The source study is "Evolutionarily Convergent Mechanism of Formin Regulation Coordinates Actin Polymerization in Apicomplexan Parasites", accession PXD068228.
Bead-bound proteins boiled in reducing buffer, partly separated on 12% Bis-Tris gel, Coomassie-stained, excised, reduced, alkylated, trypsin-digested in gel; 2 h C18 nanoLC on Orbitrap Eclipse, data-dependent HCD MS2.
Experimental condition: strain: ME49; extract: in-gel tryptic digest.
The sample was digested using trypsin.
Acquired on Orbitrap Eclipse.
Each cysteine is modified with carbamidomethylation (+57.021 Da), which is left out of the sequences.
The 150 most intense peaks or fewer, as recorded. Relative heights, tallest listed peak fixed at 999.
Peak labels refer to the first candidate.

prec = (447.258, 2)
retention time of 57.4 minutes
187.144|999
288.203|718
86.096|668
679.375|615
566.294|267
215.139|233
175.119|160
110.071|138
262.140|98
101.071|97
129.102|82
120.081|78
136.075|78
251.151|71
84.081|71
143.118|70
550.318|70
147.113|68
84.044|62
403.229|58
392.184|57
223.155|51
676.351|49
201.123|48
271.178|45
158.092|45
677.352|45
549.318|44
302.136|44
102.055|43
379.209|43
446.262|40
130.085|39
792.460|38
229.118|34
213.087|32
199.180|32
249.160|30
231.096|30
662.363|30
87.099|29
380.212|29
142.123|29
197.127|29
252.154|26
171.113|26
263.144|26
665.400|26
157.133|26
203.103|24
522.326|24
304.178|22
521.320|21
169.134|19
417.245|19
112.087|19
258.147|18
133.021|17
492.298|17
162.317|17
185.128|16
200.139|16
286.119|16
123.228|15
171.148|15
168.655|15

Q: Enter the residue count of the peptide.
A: Peptide length = 7 residues.

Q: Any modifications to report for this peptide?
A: No, none to report.

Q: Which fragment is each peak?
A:
86.096,immonium L/I
87.099,immonium L/I+i
112.087,immonium R-17
136.075,immonium Y
158.092,y1-17
175.119,y1
187.144,a2
197.127,b2-18
201.123,int DL-28
215.139,b2
229.118,int DL
271.178,y2-17
288.203,y2
392.184,int IYD
403.229,y3
566.294,y4
679.375,y5
792.460,y6

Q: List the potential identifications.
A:
  TLIYDLR (firm)

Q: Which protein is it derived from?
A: Glycerophosphodiester phosphodiesterase family protein (TGME49_263270, S8F860), residues 682 to 688.

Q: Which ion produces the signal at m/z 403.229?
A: The identity of the m/z 403.229 peak is y3: the last 3 residues (DLR), charge 1+.

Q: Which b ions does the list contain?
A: b2.

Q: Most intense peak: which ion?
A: The ion a2 accounts for m/z 187.144: the first 2 residues (TL), charge 1+, minus CO.